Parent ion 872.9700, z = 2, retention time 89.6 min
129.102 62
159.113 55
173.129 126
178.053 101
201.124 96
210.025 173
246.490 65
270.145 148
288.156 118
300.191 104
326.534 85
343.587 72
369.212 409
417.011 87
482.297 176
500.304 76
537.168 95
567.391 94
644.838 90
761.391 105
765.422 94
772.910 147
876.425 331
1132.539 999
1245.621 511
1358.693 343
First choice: TVSVLLGAQWGDEGKGK
ID confidence: 90%
Close rivals: none
Elemental formula: C77H125N21O25
Share of listed intensity explained: 77%
Cleavages seen: 6 of 16
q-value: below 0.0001
Organism: Caenorhabditis elegans
Order taken from the database: T1-V2, G7-Q9, W10-K17
Assigned peaks:
ion	m/z
y1-H2O	129.102
a2	173.129
b2	201.124
b3-H2O	270.145
b3	288.156
SVL internal	300.191
b4-H2O	369.212
b5-H2O	482.297
b5	500.304
y15^2	772.910
y8	876.425
y11	1132.539
y12	1245.621
y13	1358.693

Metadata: This sample is of Caenorhabditis elegans origin. Conditions of this sample: material: whole worms; extract: tryptic digest of worm lysate. The peptides come from proteins digested with trypsin. MS used: Q Exactive.